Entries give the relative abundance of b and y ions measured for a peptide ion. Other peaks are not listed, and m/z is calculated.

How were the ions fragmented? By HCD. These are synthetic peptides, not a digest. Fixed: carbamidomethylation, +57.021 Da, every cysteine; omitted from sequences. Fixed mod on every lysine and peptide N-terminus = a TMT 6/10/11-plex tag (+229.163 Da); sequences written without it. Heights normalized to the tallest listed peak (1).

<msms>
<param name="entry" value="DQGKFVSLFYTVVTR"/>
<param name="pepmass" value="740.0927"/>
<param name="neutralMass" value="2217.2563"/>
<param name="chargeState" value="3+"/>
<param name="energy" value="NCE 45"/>
<masses>175.119 276.167 345.197 375.235 444.271 473.256 474.303 517.805 530.277 567.340 575.351 610.856 667.398 738.414 740.932 822.464 872.987 873.511 885.483 887.535 937.541 998.567 1022.580 1034.604 1085.599 1133.672 1184.667 1220.704 1331.736</masses>
<heights>0.91 0.19 0.67 0.15 0.40 0.23 0.14 0.47 0.18 0.48 0.18 1.00 0.64 0.22 0.43 0.11 0.03 0.05 0.19 0.07 0.03 0.14 0.03 0.06 0.34 0.03 0.17 0.05 0.17</heights>
<assignment>"y1" "y2" "b1" "y3" "b4(2+)" "b2" "y4" "b5(2+)" "b3" "b6(2+)" "y5" "b7(2+)" "b8(2+)" "y6" "b9(2+)" "b10(2+)" "b11(2+)" "y13(2+)" "y7" "b4" "y14(2+)" "y8" "b14(2+)" "b5" "y9" "b6" "y10" "b7" "y11"</assignment>
</msms>

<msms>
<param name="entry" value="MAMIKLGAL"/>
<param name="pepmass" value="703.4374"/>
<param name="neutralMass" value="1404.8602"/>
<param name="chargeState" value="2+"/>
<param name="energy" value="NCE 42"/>
<masses>132.102 203.139 361.211 432.248 517.319 563.288 573.861 602.372 637.890 676.372 730.502 843.586 974.627 1033.630 1045.664</masses>
<heights>0.02 0.02 0.58 0.76 0.46 1.00 0.18 0.33 0.08 0.48 0.28 0.10 0.08 0.01 0.12</heights>
<assignment>"y1" "y2" "b1" "b2" "b5(2+)" "b3" "b6(2+)" "b7(2+)" "b8(2+)" "b4" "y5" "y6" "y7" "b5" "y8"</assignment>
</msms>

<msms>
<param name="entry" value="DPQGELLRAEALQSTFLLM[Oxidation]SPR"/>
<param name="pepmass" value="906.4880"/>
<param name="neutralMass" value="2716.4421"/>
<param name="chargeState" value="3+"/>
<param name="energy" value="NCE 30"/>
<masses>345.197 669.864 756.373 879.476 982.541</masses>
<heights>1.00 0.12 0.12 0.25 0.12</heights>
<assignment>"b1" "b10(2+)" "b5" "y7" "b7"</assignment>
</msms>

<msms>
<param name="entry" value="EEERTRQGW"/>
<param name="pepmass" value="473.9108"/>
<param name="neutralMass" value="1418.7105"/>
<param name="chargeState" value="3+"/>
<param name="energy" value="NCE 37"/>
<masses>205.097 262.119 359.213 387.203 390.177 402.217 437.727 466.738 488.255 515.778 531.260 546.278 579.807 608.318 647.326 874.447 1061.512</masses>
<heights>0.23 0.17 0.41 0.22 0.01 0.20 0.04 0.81 1.00 0.22 0.20 0.11 0.02 0.09 0.27 0.02 0.01</heights>
<assignment>"y1" "y2" "b1" "b4(2+)" "y3" "y6(2+)" "b5(2+)" "y7(2+)" "b2" "b6(2+)" "y8(2+)" "y4" "b7(2+)" "b8(2+)" "y5" "b5" "y8"</assignment>
</msms>

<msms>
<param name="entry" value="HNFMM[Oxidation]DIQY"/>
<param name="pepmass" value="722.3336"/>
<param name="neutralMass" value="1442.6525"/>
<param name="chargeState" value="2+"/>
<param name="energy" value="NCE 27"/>
<masses>182.081 310.140 367.229 380.194 453.712 481.272 511.225 567.767 628.340 631.797 759.381 906.416 1021.443 1134.527 1262.586</masses>
<heights>0.02 0.11 0.04 0.03 0.13 0.03 1.00 0.18 0.08 0.21 0.14 0.08 0.33 0.42 0.02</heights>
<assignment>"y1" "y2" "b1" "b4(2+)" "b5(2+)" "b2" "b6(2+)" "b7(2+)" "b3" "b8(2+)" "b4" "b5" "b6" "b7" "b8"</assignment>
</msms>

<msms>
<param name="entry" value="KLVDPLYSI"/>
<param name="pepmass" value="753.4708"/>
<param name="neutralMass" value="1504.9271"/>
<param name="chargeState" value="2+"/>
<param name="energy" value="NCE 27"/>
<masses>219.134 382.197 457.807 506.334 562.876 587.428 592.334 644.407 687.924 700.512 707.361 799.581 914.608 1124.744 1287.808</masses>
<heights>0.05 0.04 1.00 0.04 0.47 0.02 0.15 0.80 0.42 0.01 0.02 0.04 0.22 0.06 0.02</heights>
<assignment>"y2" "y3" "b4(2+)" "b5(2+)" "b6(2+)" "b1" "y5" "b7(2+)" "b8(2+)" "b2" "y6" "b3" "b4" "b6" "b7"</assignment>
</msms>

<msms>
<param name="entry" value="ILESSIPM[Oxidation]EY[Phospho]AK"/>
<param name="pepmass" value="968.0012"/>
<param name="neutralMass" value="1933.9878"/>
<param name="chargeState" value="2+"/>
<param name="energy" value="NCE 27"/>
<masses>343.254 376.276 447.313 456.338 532.240 585.381 672.413 690.343 759.445 819.385 872.529 1063.473 1116.617 1176.557 1245.660 1263.589 1350.621 1479.664 1559.727 1592.748</masses>
<heights>0.26 0.21 0.06 0.16 0.04 0.26 0.12 0.05 0.25 0.02 1.00 0.91 0.02 0.05 0.03 0.04 0.11 0.04 0.03 0.05</heights>
<assignment>"b1" "y1" "y2" "b2" "y6(2+)" "b3" "b4" "y3" "b5" "y4" "b6" "y6" "b8" "y7" "b9" "y8" "y9" "y10" "b11" "y11"</assignment>
</msms>

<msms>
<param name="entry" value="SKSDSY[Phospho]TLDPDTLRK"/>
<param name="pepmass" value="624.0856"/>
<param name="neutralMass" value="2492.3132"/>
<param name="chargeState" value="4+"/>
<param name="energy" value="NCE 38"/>
<masses>337.734 373.758 376.276 381.250 438.763 479.798 482.279 603.794 654.318 710.860 768.373 809.408 874.413</masses>
<heights>0.02 0.25 0.05 0.01 0.18 1.00 0.02 0.01 0.03 0.02 0.29 0.02 0.02</heights>
<assignment>"b2(2+)" "y4(2+)" "y1" "b3(2+)" "b4(2+)" "y6(2+)" "b5(2+)" "b6(2+)" "b7(2+)" "b8(2+)" "b9(2+)" "y11(2+)" "b11(2+)"</assignment>
</msms>